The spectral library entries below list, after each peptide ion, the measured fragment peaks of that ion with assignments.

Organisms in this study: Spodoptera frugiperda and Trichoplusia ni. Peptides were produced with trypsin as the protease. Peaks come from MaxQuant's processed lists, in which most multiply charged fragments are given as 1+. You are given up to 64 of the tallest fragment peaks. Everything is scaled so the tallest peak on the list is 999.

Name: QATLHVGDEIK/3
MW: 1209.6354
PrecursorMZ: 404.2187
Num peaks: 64
120.08 49
123.12 117
129.10 442 y1-H2O
130.09 428 y1-NH3
146.12 140
147.11 692 y1
149.07 154
150.11 56
155.08 578
166.06 44
173.06 51 internal GD
183.08 145 b2-NH3
187.14 205
190.14 573
201.12 57
209.14 105 internal HV-CO
233.16 44
234.12 84
234.15 234
237.13 131 internal HV
243.08 43
245.08 52 internal DE
251.15 216 internal LH
253.15 53
260.11 47
260.20 449 y2
272.12 110 internal VGD
275.15 141
283.14 135 b3-H2O
302.10 224 internal GDE
347.23 147
350.22 45 internal LHV
352.20 306 internal TLH
371.23 103 y3-H2O
378.21 106
396.23 265 b4-H2O
401.17 103 internal VGDE
409.18 140 internal HVGD
415.18 53 internal GDEI
421.99 54
453.23 64
455.75 139 y8^2
505.29 58
533.28 573 b5-H2O
534.27 227 b5-NH3
538.23 208
541.80 48 y10^2
547.35 435
549.29 50
561.29 766 y5
651.31 234
657.39 51
658.38 283
660.36 680 y6
675.41 130
696.37 79
752.36 60
797.42 999 y7
804.40 504 b8-H2O
805.38 199 b8-NH3
933.44 169
933.45 57 b9-H2O
934.43 119 b9-NH3
1011.55 248 y9
Confidence in the match: 99%

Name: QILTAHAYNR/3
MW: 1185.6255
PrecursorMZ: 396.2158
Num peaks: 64
129.07 83
129.10 19
136.08 19 immonium Y
145.10 54 internal TA-CO
147.11 26
152.11 17
157.13 78
158.09 18 y1-NH3
169.13 37
173.09 19 internal TA
175.12 122 y1
181.11 52 internal AH-CO
185.13 76
187.14 48 internal LT-CO
192.08 17
196.14 193
197.13 336 internal LT-H2O
207.11 20
209.10 110 internal AH
214.16 92 a2
215.14 30 internal LT
223.16 33
224.14 78 b2-H2O
251.15 42
255.11 19
272.14 61 y2-NH3
275.17 25
280.14 18 internal AHA
289.16 37 y2
292.14 18 internal TAH-H2O
310.15 60 internal TAH
337.22 43 b3-H2O
373.18 27
377.18 17
381.19 18 internal TAHA
394.24 20
420.26 88
421.70 29
435.20 24 y3-NH3
438.27 65 b4-H2O
452.23 328 y3
465.28 30
491.30 101
506.24 43 y4-NH3
509.31 123 b5-H2O
523.26 898 y4
537.28 91
565.31 25
608.32 277
618.37 31
643.29 21 y5-NH3
646.37 87 b6-H2O
660.32 999 y5
679.35 193
693.37 29
696.32 39
731.36 402 y6
814.39 36 y7-H2O
832.41 438 y7
866.31 23
927.47 41 y8-H2O
945.49 151 y8
965.38 41
1168.62 191
Confidence in the match: 99%

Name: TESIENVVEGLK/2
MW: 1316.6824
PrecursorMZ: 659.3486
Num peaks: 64
129.10 15 y1-H2O
130.09 18 y1-NH3
140.07 62
147.11 51 y1
155.12 13
159.08 15 internal EG-CO
168.07 49
170.05 16
173.13 112 internal SI-CO
185.09 57
187.07 13 internal EG
201.12 50 internal SI
203.10 498 a2
213.09 17 b2-H2O
214.12 14 internal NV
231.10 378 b2
243.13 13 internal IE
244.09 18 internal EN
260.20 19 y2
282.11 14
286.14 13 internal VEG
300.12 190 b3-H2O
312.16 21 internal ESI-H2O
317.22 135 y3
318.13 191 b3
325.15 12 internal ENV-H2O
330.17 16 internal ESI
343.16 34 internal ENV
385.21 46 internal VVEG
403.22 21
413.20 49 b4-H2O
428.25 43 y4-H2O
442.23 22 internal ENVV
444.21 29
446.26 175 y4
515.29 18
525.27 14
526.25 21
543.28 55
545.33 203 y5
628.30 15
642.35 15
644.40 91 y6
654.30 16
741.40 31
755.36 13 b7-H2O
758.44 287 y7
773.36 12 b7
810.40 17
828.41 21
869.47 97 y8-H2O
887.48 700 y8
898.45 27
929.50 13
934.45 29
941.50 20
975.54 17
1000.57 236 y9
1069.59 60 y10-H2O
1087.60 999 y10
1089.59 18
1198.64 13 y11-H2O
1216.65 31 y11
1299.68 49
Confidence in the match: 99%

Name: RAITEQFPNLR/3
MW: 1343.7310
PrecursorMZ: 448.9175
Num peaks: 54
120.08 332 immonium F
129.07 14
129.10 11
136.08 14
149.04 13
151.04 16
159.09 12
173.13 57
175.12 63 y1
178.21 20
212.10 53 internal PN
212.64 17 b4-H2O^2
233.17 15
240.10 17
241.64 14 y4-NH3^2
267.49 10
271.18 10 y2-NH3
277.16 31 b5-H2O^2
288.20 18 y2
313.23 30 a3
325.19 16 internal PNL
341.23 98 b3
342.14 10
343.02 59
345.01 53
360.03 13
361.03 218
363.02 184
385.22 15 y3-NH3
402.25 99 y3
424.27 132 b4-H2O
431.08 15
433.08 33
442.28 84 b4
482.27 42 y4-NH3
499.30 999 y4
543.33 51 a5
571.32 310 b5
588.35 108
612.32 12
621.34 17
629.35 17 y5-NH3
638.33 32
646.37 188 y5
671.39 119 a6
682.36 13 b6-NH3
695.33 41
699.38 467 b6
700.51 13
757.40 37 y6-NH3
774.42 40 y6
818.45 77 a7
846.44 37 b7
1154.49 10
Confidence in the match: 99%

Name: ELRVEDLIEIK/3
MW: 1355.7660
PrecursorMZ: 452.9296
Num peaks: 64
120.08 74
121.02 13
129.10 69 y1-H2O
130.05 22
130.07 16
130.09 34 y1-NH3
141.10 62
147.11 104 y1
147.41 87
147.42 20
169.10 92
169.13 25
175.09 17
175.12 57
178.23 75
197.13 73
199.11 355
201.12 28
209.09 21
215.14 30 a2
217.10 18
227.10 999
234.12 126
240.13 17
243.13 82 b2
260.20 154 y2
262.12 18
268.17 69
296.36 17
324.16 73
338.14 56
338.88 19
342.06 15
355.16 121
356.14 18
356.22 21 internal LIE
371.23 193 y3-H2O
374.91 17
381.23 133 b3-H2O
389.24 107 y3
425.21 69
470.30 59
474.29 75
480.29 182 b4-H2O
502.32 198 y4
567.35 25
587.36 19
609.34 81 b5-H2O
615.41 20 y5
644.39 276
652.38 27
666.42 131
709.44 33
724.36 527 b6-H2O
730.44 25 y6
737.46 374
742.37 147 b6
744.40 21
791.46 25
801.44 80
837.44 33 b7-H2O
838.45 34
855.46 45 b7
966.82 16
Confidence in the match: 99%

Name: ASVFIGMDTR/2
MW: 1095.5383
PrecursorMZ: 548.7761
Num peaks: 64
110.07 319
113.07 34
120.08 412 immonium F
129.10 187
130.09 97
131.08 59 a2
133.04 52
136.08 249
141.07 54 b2-H2O
141.10 29
142.12 28
143.12 57
147.11 137
158.09 74 y1-NH3
159.08 99 b2
159.11 51 internal SV-CO
173.13 34
175.12 225 y1
187.11 46 internal SV
187.14 777
197.13 43
199.18 42
201.12 35
212.14 30
213.09 30
215.14 185
217.08 37 internal DT
219.15 122 internal VF-CO
230.15 34 a3
232.08 40
232.14 34
233.16 146 internal FI-CO
239.11 53
240.13 472 b3-H2O
243.13 50
247.14 68 internal VF
248.16 92
258.14 184 b3
261.16 63 internal FI
276.17 999 y2
288.20 39
300.12 42
310.18 108
318.18 30 internal FIG
331.14 32
334.18 29 internal SVF
345.16 38
374.17 39 y3-NH3
377.22 50
409.25 40
419.24 66
447.23 58
522.23 31 y4
562.23 42 y5-NH3
569.28 54
579.26 548 y5
640.31 63
692.34 397 y6
753.40 56
809.42 29
839.41 436 y7
864.43 30
882.44 107
938.47 49 y8
Confidence in the match: 99%